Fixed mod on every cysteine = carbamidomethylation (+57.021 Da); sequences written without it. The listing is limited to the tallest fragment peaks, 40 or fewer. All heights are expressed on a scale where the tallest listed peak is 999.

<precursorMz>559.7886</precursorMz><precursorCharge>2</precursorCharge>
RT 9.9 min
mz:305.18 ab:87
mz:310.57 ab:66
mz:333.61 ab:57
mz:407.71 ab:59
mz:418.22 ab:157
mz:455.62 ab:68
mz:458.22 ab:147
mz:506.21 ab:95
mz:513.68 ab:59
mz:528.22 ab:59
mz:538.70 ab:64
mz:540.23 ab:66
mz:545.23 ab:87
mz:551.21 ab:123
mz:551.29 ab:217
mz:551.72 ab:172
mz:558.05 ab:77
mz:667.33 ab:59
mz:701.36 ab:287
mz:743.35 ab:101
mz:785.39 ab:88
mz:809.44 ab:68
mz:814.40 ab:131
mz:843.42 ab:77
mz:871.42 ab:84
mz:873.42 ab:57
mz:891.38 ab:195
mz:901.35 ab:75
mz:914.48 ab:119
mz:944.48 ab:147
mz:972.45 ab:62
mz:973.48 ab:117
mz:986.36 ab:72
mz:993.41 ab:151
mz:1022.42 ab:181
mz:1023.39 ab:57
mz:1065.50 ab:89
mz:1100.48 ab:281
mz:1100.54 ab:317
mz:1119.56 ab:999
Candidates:
1. GFGRPNNAGTK, 99%
Chemical formula: C47H75N17O15
Precursor mass error: -0.2 ppm
Intensity explained: 21%
Backbone bonds with an ion: 6 of 10
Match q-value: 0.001
Protein match: NADH-quinone oxidoreductase subunit F (nuoF, A0A0H3C9B9)
Assignments:
  701.36 y7
  418.22 b4
  814.40 b8
  914.48 y9
  743.35 b7
  305.18 y3
  871.42 b9
  843.42 a9
  972.45 b10
  407.71 b8^2

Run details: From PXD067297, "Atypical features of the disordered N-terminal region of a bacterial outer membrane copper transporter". Organism(s): Caulobacter vibrioides NA1000. Sample conditions: strain: NA1000; medium: PYE. Digestion of the proteins employed trypsin. The peptides were measured on timsTOF Pro.